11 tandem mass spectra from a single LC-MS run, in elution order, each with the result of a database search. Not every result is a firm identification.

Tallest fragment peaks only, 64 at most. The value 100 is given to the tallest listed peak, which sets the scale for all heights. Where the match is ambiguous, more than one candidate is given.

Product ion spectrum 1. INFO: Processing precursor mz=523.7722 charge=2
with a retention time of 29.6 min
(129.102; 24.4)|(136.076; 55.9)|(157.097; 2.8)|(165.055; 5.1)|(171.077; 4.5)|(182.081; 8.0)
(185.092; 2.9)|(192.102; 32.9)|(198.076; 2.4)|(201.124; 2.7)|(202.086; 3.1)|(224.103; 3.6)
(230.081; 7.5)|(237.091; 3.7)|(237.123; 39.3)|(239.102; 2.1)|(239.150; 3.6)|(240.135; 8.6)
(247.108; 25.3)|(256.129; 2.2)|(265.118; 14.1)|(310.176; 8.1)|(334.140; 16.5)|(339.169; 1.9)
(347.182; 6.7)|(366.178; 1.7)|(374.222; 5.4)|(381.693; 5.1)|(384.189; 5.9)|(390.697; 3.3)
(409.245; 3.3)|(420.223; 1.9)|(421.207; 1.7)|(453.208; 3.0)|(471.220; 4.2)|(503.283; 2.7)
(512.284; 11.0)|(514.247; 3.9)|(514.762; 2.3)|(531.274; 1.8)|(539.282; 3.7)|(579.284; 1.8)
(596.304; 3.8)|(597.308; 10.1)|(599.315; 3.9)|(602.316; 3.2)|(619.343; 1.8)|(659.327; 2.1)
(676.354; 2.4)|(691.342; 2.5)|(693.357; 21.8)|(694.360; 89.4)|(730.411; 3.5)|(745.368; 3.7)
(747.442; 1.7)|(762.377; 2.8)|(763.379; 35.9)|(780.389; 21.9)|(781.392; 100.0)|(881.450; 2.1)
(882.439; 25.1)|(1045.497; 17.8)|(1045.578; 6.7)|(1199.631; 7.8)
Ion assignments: none made
Top hit: unidentified

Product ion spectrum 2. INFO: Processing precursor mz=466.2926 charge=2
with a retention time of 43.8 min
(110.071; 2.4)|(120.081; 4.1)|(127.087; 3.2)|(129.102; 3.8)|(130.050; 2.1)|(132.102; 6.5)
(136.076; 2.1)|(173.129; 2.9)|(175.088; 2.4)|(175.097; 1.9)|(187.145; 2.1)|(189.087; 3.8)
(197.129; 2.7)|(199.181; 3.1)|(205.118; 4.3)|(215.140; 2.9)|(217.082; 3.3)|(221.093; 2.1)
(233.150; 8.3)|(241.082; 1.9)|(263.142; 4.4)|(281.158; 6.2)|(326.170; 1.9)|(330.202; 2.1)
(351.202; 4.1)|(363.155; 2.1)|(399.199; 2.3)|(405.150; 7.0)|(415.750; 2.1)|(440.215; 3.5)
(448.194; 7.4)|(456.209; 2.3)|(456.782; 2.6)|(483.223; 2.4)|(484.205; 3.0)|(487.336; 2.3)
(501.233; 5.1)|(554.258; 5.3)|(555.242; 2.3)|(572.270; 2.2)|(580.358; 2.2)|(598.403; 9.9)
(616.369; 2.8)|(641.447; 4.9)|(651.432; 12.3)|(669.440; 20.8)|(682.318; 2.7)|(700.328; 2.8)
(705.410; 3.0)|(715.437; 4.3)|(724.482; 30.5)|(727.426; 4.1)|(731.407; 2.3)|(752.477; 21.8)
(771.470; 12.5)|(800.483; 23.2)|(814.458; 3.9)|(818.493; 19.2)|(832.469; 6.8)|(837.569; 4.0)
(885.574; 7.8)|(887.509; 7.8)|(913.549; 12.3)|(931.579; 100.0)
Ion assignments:
132.102 → y1 +L
263.142 → y2 +M
705.410 → y6
818.493 → y7 +L
598.403 → b5
669.440 → b6 +A
800.483 → b7 +M
651.432 → b6-H2O
199.181 → a2
641.447 → a6
931.579 → prec
Top hit: LLRSKAML (prob. 0.90)
Elemental formula: C41H78N12O10S | Intensity explained: 45% | Bond coverage: 5 of 7 | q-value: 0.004 | Protein's organism: Homo sapiens | Order not shown by the fragments: R3-K5

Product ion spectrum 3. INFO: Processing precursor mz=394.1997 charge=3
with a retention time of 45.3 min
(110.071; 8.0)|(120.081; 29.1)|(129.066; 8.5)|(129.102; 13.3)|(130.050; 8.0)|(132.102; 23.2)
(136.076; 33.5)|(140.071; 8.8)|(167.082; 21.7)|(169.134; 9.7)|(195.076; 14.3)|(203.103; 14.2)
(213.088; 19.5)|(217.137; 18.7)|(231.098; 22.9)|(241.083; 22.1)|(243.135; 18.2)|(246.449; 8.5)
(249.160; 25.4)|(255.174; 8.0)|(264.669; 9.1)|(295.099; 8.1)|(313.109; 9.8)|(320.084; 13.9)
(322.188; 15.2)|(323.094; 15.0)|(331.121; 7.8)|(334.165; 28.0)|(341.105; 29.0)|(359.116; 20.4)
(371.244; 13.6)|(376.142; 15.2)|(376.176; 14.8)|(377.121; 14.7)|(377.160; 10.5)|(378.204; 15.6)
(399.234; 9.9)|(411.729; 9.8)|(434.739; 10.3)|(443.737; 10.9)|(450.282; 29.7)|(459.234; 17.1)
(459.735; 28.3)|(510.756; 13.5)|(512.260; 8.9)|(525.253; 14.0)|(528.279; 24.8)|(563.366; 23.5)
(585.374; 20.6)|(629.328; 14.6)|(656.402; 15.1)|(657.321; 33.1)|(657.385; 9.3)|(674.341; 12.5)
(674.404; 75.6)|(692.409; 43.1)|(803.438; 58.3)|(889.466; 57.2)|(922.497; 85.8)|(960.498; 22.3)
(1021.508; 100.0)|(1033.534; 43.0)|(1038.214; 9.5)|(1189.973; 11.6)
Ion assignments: none made
Top hit: no confident match

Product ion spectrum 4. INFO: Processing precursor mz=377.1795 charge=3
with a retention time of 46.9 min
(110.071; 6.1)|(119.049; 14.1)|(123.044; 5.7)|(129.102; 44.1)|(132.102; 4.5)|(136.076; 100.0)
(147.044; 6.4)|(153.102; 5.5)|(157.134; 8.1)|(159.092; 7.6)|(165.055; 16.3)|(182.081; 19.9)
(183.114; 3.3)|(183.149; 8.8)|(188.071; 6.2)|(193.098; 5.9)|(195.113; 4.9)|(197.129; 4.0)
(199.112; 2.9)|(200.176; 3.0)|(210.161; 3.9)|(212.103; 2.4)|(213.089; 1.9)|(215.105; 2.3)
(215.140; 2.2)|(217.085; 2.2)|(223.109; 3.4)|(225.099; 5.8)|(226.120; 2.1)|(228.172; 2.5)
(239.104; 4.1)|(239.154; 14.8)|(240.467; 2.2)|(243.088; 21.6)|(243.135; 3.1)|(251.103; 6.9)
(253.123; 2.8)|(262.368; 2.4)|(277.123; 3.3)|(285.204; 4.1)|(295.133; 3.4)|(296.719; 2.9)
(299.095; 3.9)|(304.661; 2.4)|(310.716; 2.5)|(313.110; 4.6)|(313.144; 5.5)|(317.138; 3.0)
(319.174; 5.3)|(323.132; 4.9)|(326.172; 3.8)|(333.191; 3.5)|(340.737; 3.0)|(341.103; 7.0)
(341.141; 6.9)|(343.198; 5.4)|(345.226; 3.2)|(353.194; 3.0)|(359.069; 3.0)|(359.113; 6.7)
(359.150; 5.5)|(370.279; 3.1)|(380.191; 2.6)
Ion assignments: none made
Top hit: unassigned

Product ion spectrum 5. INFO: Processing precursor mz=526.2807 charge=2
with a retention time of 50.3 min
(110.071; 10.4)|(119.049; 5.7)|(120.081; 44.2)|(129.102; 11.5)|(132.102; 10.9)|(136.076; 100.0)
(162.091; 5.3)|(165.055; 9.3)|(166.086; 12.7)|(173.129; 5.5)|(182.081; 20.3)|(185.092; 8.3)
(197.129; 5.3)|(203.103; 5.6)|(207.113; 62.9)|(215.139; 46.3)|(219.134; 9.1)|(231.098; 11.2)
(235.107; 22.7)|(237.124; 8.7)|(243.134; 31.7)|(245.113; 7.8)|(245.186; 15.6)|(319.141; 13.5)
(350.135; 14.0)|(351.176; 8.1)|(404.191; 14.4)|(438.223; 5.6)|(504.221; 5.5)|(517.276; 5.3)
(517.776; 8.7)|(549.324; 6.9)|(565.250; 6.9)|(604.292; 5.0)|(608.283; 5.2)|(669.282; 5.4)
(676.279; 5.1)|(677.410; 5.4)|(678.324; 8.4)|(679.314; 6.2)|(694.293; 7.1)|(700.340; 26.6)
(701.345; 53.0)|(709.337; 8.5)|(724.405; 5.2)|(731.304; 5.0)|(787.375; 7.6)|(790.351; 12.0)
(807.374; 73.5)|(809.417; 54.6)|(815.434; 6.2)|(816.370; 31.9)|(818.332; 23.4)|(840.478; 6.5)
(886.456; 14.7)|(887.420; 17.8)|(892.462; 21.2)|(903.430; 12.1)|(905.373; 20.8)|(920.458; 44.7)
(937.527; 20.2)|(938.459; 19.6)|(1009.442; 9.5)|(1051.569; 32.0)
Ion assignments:
132.102 → y1 +L
245.186 → y2 +L
243.134 → b2 +LE
608.283 → b5 +NNH
679.314 → b6 +A
807.374 → b7 +Q
404.191 → b7^2+
920.458 → b8 +L
790.351 → b7-NH3
903.430 → b8-NH3
215.139 → a2
892.462 → a8
517.276 → prec-H2O^2+
110.071 → imm H
Top hit: LENNHAQLL (prob. 0.95)
Elemental formula: C45H74N14O15 | Intensity explained: 27% | Bond coverage: 5 of 8 | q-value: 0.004 | Protein's organism: Homo sapiens | Order not shown by the fragments: L1-E2, N3-H5

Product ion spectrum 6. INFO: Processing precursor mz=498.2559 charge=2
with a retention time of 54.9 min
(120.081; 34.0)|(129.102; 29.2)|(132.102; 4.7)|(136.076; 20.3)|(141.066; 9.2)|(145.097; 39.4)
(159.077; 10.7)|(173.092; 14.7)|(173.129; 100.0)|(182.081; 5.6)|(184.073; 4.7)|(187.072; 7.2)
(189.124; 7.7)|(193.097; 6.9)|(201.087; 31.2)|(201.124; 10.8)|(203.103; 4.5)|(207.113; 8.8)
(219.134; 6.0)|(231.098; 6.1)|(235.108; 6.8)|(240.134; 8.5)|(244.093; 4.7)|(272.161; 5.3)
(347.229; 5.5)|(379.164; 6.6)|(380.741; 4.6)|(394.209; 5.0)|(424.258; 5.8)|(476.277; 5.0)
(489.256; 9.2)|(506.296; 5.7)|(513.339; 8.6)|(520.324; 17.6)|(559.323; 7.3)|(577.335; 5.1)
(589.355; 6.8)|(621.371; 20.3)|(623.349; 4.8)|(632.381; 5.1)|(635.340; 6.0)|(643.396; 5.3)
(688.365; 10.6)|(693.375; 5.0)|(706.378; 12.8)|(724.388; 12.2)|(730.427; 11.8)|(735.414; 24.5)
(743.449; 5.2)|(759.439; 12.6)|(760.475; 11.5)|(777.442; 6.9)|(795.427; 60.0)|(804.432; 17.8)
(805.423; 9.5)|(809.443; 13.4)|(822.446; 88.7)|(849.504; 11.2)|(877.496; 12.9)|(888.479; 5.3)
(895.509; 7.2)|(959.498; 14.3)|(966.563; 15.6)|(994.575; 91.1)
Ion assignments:
132.102 → y1 +L
219.134 → y2 +S
347.229 → y3 +K
476.277 → y4 +E
589.355 → y5 +I
809.443 → y7 +GY
187.072 → b2 +GE
244.093 → b3 +G
201.124 → y2-H2O
159.077 → a2
489.256 → prec-H2O^2+
136.076 → imm Y
Top hit: GEGYIEKSL (prob. 0.90)
Elemental formula: C44H70N10O16 | Intensity explained: 11% | Bond coverage: 7 of 8 | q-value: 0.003 | Protein's organism: Homo sapiens | Order not shown by the fragments: G1-E2
Probably mixed in: TASNTFRVV, 2+, precursor 497.77. Ions: b2 173.092, y4 520.324, y5 621.371, y6 735.414, y7 822.446

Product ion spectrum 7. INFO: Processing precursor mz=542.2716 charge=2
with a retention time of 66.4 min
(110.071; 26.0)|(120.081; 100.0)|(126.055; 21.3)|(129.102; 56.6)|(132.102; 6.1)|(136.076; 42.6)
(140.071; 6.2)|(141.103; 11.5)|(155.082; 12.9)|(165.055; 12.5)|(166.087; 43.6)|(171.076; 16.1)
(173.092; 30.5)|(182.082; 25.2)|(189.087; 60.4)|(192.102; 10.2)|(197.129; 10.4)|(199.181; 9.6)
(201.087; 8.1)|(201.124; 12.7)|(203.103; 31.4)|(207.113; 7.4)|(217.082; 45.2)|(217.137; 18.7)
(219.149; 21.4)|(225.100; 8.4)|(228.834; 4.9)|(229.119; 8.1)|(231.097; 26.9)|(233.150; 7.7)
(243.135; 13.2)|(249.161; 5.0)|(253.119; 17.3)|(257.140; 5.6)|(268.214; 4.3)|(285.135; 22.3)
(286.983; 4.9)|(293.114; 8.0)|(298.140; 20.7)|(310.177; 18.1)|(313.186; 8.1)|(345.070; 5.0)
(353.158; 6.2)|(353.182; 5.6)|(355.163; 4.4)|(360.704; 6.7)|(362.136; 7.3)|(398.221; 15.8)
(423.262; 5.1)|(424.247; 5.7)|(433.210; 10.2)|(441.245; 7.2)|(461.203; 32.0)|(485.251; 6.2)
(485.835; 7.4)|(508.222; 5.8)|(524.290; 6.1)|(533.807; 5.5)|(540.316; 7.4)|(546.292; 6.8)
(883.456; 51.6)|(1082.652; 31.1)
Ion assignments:
182.082 → y1 +Y
310.177 → y2 +K
423.262 → y3 +L
883.456 → y7
201.087 → b2 +AE
298.140 → b3 +P
173.092 → a2
136.076 → imm Y
Top hit: AEPAEYLKY (prob. 0.85)
Elemental formula: C51H74N10O16 | Intensity explained: 19% | Bond coverage: 5 of 8 | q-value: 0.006 | Protein's organism: Homo sapiens | Order not shown by the fragments: A1-E2, A4-Y6

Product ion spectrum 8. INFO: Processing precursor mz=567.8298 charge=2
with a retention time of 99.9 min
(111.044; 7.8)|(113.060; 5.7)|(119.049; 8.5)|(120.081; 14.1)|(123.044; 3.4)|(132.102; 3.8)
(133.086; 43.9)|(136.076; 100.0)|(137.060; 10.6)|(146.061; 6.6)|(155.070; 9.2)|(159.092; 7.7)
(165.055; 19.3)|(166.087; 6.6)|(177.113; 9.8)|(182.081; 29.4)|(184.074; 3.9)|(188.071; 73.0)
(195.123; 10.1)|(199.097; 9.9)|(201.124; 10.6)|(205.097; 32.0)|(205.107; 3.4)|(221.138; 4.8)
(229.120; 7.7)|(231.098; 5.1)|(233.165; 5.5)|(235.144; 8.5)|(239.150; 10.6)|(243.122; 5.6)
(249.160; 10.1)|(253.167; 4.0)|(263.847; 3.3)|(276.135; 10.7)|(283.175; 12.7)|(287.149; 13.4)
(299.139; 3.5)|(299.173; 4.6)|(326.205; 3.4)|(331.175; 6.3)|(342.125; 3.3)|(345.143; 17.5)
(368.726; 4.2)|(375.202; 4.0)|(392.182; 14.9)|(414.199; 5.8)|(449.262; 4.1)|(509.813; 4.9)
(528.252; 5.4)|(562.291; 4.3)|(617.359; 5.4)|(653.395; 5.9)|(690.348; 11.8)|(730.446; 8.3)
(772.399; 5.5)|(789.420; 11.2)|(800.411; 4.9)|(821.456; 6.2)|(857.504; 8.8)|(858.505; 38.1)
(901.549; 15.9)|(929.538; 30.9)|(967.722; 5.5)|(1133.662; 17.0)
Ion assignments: none made
Top hit: no confident match

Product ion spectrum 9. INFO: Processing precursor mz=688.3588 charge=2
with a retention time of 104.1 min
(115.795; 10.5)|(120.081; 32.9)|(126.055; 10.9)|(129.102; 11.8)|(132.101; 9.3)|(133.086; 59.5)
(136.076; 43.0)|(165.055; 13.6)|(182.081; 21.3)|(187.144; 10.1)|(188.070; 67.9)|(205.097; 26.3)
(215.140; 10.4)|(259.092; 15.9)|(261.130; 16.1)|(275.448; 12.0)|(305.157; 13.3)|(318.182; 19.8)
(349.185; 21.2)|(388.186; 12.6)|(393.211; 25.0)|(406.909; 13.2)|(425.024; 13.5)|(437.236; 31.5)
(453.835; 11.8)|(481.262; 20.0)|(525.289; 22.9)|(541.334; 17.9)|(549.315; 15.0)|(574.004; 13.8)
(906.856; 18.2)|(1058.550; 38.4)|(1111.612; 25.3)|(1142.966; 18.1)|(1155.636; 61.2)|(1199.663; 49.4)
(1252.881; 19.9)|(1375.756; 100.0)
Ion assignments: none made
Top hit: not identified

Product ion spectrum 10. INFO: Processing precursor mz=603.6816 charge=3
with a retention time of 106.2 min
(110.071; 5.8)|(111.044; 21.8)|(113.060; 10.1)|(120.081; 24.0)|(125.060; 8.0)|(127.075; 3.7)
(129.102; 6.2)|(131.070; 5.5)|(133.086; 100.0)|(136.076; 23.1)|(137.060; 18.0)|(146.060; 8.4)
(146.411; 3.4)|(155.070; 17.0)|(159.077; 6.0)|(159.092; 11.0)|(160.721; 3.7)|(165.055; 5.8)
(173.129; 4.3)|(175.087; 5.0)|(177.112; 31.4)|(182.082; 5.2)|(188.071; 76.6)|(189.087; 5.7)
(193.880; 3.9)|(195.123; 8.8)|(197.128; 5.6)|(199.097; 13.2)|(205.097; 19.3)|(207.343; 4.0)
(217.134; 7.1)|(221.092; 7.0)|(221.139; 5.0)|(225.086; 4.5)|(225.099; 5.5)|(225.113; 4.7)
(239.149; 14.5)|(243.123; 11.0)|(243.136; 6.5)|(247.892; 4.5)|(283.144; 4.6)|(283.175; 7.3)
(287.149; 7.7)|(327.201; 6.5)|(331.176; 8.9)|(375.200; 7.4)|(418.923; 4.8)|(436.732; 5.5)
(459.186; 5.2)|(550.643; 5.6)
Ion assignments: none made
Top hit: none found

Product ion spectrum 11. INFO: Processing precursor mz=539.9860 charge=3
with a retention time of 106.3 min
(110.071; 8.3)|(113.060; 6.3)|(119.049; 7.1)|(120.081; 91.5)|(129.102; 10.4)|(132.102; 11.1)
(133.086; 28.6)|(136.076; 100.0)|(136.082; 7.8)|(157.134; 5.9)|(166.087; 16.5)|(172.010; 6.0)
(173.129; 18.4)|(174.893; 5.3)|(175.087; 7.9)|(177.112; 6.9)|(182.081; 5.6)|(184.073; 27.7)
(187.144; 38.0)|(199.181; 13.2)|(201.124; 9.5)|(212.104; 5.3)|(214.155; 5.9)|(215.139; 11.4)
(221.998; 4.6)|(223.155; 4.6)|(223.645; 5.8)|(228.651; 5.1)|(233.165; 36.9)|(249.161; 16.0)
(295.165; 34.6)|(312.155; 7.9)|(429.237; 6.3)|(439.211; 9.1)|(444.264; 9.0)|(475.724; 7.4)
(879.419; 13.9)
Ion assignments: none made
Top hit: unassigned

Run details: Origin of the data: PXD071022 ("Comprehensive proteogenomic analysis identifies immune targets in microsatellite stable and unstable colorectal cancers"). The sample analysed here came from Homo sapiens. Sample details: material: primary tumor tissue (colon); clinical group: colorectal signet ring cell carcinoma; extract: HLA class I peptides (W6/32 immunoprecipitation). Digestion: none; peptides measured without protease treatment. The peptides were measured on Orbitrap Ascend.